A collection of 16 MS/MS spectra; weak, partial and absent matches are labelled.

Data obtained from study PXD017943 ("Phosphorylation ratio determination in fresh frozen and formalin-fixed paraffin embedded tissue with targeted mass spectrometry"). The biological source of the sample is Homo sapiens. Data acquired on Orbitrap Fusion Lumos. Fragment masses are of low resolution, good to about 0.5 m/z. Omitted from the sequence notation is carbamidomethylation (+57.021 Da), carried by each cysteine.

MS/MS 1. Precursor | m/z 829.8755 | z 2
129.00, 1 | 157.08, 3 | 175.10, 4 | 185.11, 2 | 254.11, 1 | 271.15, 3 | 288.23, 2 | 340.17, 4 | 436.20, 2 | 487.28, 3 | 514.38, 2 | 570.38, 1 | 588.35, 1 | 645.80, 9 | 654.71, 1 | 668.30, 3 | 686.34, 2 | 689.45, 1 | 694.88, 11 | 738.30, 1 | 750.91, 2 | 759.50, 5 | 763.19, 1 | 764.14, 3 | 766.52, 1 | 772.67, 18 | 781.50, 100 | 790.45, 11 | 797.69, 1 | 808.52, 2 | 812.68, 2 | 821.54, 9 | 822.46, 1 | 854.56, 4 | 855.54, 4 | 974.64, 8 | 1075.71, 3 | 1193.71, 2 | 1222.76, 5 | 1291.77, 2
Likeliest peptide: SPSPPDGS(+79.97)PAATPEIR (prob. 60%); or SPSPPDGSPAAT(+79.97)PEIR (prob. 20%)
What each peak is for the first candidate: y1 = 175.10, b2 = 185.11, y2-NH3 = 271.15, y2 = 288.23, y4 = 514.38, y12++ = 645.80, y6-H2O = 668.30, y8 = 854.56

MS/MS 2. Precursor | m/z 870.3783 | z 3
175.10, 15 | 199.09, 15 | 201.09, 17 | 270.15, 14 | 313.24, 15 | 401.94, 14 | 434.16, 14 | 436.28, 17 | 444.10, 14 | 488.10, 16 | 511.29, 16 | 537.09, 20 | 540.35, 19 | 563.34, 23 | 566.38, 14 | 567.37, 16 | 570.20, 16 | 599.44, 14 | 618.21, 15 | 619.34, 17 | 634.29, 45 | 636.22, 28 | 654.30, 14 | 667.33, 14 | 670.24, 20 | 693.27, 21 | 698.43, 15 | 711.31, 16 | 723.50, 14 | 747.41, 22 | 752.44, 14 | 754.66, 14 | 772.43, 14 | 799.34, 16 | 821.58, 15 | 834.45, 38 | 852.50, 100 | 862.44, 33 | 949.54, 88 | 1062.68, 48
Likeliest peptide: not identified

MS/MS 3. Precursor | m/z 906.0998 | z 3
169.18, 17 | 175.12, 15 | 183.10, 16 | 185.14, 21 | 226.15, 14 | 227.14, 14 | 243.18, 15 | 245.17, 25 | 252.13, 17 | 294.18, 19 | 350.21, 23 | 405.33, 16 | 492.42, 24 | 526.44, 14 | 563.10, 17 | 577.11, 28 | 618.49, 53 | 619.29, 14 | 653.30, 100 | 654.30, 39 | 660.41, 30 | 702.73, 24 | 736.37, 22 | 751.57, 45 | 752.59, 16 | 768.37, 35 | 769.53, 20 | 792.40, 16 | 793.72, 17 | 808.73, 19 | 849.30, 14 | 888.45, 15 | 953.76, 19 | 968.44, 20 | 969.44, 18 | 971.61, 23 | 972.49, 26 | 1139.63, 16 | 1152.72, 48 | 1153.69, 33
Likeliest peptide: DEPPPLSPAPLTPAT(+79.97)PSSLDPFFSR (prob. 90%); or DEPPPLSPAPLT(+79.97)PATPSSLDPFFSR (prob. 5%)
What each peak is for the first candidate: y1 = 175.12, b2-H2O = 227.14, b2 or y2-NH3 = 245.17, y10++ = 577.11, y11-H3PO4++ = 618.49, y5 = 653.30, y5 iso1 = 654.30, y12++ or y13-H3PO4++ = 702.73, b7 = 736.37, y13++ = 751.57, y6 = 768.37, y6 iso1 = 769.53, y8 = 968.44, y21++ = 1139.63, y10 = 1152.72, y10 iso1 = 1153.69

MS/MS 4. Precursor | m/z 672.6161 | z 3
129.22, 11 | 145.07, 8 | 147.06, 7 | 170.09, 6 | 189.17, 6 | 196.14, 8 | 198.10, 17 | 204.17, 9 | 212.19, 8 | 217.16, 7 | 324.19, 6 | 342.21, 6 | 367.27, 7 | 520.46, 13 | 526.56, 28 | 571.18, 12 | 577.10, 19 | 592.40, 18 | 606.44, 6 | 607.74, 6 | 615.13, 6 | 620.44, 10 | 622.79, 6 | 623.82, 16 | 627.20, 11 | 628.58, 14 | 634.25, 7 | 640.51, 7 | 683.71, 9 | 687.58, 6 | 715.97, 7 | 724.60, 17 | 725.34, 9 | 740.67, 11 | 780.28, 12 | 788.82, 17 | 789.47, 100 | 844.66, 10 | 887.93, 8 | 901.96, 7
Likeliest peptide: not identified

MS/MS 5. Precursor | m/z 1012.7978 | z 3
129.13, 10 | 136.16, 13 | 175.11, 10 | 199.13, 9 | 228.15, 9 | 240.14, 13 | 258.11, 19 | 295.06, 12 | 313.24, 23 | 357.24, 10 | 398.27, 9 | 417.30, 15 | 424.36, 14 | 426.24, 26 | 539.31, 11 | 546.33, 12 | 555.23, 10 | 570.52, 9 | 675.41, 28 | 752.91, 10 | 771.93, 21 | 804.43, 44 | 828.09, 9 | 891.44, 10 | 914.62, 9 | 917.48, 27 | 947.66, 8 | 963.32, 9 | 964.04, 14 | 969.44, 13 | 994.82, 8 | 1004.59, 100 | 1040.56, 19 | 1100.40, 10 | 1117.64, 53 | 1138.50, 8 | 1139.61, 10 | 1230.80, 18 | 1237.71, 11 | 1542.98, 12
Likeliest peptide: INQQES(+79.97)TDAAVQEPSQLISLEEENQR (prob. 70%); or INQQEST(+79.97)DAAVQEPSQLISLEEENQR (prob. 30%)
What each peak is for the first candidate: y1 = 175.11, b2 = 228.15, y3 = 417.30, y4 = 546.33, y5 = 675.41, y13++ = 771.93, y6 = 804.43, y7 = 917.48, b9-H3PO4 = 969.44, y8 = 1004.59, b10-H3PO4 = 1040.56, y9 = 1117.64, b10 = 1138.50, b11-H3PO4 = 1139.61, y10 = 1230.80, y13 = 1542.98

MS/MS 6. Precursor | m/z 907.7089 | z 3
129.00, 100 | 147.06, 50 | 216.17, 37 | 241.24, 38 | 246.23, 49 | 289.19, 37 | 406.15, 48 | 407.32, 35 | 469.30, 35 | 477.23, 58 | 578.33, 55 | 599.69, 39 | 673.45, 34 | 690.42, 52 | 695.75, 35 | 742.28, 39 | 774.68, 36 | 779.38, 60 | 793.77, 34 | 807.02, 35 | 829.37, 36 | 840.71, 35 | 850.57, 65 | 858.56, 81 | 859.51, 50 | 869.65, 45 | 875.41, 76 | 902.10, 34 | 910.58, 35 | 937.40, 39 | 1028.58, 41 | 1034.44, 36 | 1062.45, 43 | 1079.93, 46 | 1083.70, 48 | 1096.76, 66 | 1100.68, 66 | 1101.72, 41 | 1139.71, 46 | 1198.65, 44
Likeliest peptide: not identified

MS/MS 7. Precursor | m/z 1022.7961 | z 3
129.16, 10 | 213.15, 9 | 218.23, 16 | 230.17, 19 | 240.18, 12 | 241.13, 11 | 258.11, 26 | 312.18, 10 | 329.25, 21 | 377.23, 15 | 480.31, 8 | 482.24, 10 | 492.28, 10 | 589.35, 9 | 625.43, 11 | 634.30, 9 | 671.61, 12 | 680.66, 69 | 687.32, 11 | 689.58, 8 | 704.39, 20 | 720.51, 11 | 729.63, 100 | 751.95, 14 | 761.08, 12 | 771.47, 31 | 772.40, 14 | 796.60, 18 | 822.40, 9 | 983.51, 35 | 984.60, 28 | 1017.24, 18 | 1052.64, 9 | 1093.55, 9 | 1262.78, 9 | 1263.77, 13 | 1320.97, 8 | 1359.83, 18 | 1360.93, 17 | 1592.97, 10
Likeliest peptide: not identified

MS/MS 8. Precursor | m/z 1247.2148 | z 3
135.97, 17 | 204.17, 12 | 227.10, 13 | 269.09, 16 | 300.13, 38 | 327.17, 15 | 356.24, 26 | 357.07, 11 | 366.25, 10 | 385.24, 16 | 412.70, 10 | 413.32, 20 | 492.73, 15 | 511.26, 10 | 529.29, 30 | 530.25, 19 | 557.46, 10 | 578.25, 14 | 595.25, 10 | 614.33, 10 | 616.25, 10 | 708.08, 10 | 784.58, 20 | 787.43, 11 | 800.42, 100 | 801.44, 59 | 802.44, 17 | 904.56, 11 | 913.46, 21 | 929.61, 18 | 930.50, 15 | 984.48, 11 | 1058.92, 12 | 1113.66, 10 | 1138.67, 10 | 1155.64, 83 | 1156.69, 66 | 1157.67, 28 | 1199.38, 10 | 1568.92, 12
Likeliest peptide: unassigned

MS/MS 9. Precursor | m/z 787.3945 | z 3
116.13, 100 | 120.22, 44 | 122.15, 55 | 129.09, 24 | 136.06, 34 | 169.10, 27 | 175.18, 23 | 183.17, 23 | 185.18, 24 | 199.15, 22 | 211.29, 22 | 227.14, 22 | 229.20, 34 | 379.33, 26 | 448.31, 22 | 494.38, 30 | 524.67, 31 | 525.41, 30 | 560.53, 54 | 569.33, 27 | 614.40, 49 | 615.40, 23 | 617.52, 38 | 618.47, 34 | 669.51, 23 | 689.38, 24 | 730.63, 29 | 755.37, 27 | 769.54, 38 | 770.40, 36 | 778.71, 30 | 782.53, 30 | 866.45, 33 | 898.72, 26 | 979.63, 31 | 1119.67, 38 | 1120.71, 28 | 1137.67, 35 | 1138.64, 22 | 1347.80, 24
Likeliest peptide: unknown

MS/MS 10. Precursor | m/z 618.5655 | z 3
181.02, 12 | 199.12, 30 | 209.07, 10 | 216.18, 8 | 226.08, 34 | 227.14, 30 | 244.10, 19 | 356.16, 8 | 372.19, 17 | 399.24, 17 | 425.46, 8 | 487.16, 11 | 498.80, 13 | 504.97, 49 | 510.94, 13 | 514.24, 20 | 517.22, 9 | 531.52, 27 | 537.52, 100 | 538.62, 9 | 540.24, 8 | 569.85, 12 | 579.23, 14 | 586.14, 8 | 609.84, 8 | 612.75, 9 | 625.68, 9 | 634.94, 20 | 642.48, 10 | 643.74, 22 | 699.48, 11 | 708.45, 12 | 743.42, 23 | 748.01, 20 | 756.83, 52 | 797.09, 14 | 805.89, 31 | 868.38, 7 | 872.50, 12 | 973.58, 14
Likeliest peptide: ENPEES(+79.97)DTETQDHSR (prob. 98%)
What each peak is: a2 = 216.18, b2-H2O = 226.08, b2 = 244.10, y6++ = 372.19, y3 = 399.24, y8++ = 487.16, y13-H3PO4+++ or y12+++ = 504.97, y4 = 514.24, y13+++ = 537.52, p-H3PO4+++ = 586.14, p-H2O+++ = 612.75, y5 = 642.48, y12-H3PO4++ = 708.45, y6 = 743.42, b13-H3PO4++ = 748.01, y13-H3PO4++ or y12++ = 756.83, b13++ or y13-H2O++ = 797.09, y13++ = 805.89, y7 = 872.50, y8 = 973.58

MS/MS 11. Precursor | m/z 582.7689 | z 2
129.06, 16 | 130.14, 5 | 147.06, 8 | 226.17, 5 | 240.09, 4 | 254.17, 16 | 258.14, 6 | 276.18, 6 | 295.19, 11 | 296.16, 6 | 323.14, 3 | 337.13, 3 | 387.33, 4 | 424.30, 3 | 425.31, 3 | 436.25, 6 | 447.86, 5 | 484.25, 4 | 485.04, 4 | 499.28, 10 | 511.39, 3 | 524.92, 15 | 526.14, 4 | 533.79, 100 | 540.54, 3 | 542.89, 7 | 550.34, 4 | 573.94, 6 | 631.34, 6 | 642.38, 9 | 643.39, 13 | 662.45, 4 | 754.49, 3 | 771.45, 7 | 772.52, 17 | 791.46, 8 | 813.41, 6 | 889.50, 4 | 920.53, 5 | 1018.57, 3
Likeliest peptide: RPS(+79.97)LPEEEK (prob. 99%)
What each peak is: a1 or y1-H2O = 129.06, y1 = 147.06, a2 = 226.17, b2 = 254.17, y2-H2O = 258.14, y2 = 276.18, b3-H3PO4 = 323.14, b4-H3PO4 = 436.25, p-H3PO4++ = 533.79, p-H2O++ = 573.94, b6-H3PO4 = 662.45, b7-H3PO4 = 791.46, y7-H3PO4 = 813.41, b7 = 889.50, b8-H3PO4 = 920.53, b8 = 1018.57

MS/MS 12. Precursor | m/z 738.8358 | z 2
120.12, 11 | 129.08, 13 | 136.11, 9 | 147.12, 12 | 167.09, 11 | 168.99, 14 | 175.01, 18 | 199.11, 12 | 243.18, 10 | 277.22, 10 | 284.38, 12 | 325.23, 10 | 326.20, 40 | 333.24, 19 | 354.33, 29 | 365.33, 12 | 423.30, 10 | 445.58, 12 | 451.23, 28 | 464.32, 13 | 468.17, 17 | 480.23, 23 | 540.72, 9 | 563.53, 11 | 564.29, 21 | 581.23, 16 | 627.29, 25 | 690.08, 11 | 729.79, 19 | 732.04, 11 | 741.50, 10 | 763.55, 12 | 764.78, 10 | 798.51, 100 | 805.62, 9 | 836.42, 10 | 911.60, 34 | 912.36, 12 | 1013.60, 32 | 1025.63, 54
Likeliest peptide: GS(+79.97)GGLNLGNFFASR (prob. 99%)
What each peak is: imm(F) = 120.12, y1 = 175.01, y3 = 333.24, b5-H3PO4 = 354.33, b6-H3PO4 = 468.17, y4 = 480.23, b7-H3PO4 = 581.23, y5 = 627.29, p-H3PO4++ = 690.08, p-H2O++ = 729.79, y6 = 741.50, y7 = 798.51, y8 = 911.60, y9 = 1025.63

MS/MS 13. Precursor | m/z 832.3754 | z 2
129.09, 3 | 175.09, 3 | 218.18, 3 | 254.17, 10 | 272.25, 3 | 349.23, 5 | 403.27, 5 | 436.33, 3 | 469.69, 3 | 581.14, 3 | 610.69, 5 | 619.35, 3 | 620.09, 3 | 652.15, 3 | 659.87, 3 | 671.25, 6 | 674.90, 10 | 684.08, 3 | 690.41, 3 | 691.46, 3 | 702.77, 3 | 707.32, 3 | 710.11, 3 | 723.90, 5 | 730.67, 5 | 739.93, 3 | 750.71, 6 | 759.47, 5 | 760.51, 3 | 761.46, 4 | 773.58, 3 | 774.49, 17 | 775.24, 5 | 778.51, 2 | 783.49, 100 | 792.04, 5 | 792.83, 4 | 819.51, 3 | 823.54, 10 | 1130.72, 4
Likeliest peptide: not identified

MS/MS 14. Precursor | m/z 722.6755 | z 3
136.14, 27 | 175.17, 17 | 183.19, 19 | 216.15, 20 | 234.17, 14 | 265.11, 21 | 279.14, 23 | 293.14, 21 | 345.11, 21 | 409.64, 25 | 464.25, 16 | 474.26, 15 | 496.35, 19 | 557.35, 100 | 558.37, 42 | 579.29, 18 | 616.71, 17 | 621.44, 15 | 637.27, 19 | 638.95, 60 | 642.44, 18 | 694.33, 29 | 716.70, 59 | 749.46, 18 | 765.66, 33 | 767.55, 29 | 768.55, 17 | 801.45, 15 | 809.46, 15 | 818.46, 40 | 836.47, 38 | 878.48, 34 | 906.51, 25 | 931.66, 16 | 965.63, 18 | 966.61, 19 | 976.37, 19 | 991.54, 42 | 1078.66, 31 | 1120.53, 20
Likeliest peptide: unknown

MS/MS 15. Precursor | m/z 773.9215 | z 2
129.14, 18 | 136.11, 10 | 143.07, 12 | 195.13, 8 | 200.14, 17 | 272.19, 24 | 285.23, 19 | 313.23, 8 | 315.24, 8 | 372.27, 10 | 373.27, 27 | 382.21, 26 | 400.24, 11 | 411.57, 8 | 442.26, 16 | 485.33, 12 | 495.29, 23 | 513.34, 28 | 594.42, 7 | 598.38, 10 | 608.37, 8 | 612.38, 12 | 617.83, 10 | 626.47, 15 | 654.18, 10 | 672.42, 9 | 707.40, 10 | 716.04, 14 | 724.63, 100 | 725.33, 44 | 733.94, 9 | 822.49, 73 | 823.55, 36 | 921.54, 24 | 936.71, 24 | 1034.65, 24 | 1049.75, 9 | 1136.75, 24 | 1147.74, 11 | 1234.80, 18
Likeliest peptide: AAGISLIVPGKS(+79.97)PTR (prob. 98%)
What each peak is: b2 = 143.07, b3 = 200.14, a4 = 285.23, b4 = 313.23, a5 = 372.27, y3 = 373.27, b5-H2O = 382.21, b5 = 400.24, y4-H3PO4 = 442.26, a6 = 485.33, b6-H2O = 495.29, b6 = 513.34, b7-H2O = 608.37, y11++ = 617.83, b7 = 626.47, y13-H3PO4++ = 654.18, b8-H2O or y6-H2O = 707.40, y7 = 822.49, y8 = 921.54, y9-H3PO4 = 936.71, y9 = 1034.65, y10-H3PO4 = 1049.75, y11-H3PO4 = 1136.75, y10 = 1147.74, y11 = 1234.80

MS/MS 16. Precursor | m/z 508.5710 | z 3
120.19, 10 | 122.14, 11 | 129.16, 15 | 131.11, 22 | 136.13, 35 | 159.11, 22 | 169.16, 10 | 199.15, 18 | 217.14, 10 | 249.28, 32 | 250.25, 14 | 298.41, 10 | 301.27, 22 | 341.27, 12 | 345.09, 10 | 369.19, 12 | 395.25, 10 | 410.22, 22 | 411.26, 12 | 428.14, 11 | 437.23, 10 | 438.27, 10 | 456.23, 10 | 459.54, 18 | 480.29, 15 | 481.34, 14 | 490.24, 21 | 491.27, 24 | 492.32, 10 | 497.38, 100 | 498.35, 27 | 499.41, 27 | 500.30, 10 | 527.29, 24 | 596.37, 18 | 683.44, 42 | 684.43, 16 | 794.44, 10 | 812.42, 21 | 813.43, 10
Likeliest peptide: SAADS(+79.97)ISESVPVGPK (prob. 55%); or SAADSIS(+79.97)ESVPVGPK (prob. 35%)
What each peak is for the first candidate: y1-H2O = 129.16, a2 = 131.11, b2 = 159.11, y5++ = 249.28, y3 = 301.27, b4 = 345.09, y5-NH3 = 480.29, y5 = 497.38, y5 iso1 = 498.35, b6-H3PO4 = 527.29, y6 = 596.37, y7 or y13++ = 683.44, y8-H2O = 794.44, y8 = 812.42, y8 iso1 = 813.43